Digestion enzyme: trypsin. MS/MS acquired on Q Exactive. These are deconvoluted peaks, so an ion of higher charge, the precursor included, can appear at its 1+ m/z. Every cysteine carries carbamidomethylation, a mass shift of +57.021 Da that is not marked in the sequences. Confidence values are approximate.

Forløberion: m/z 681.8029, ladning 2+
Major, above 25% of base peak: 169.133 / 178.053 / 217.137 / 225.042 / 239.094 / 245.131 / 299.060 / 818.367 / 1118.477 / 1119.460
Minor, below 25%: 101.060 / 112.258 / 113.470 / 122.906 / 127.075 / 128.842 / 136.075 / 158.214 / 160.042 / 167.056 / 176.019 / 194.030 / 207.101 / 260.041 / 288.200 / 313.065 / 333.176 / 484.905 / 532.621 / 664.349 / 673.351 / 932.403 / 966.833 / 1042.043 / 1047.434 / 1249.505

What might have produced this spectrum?
* IMADNPSWDGEK | 0.99

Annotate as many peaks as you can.
a2+ = 217.137; b2+ = 245.131; y3+ = 333.176; y7+ = 818.367; y8+ = 932.403; y9+ = 1047.434; y10+ = 1118.477; y11+ = 1249.505

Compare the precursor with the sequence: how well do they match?
m/z (calc) = 681.8034; error = -0.7 ppm.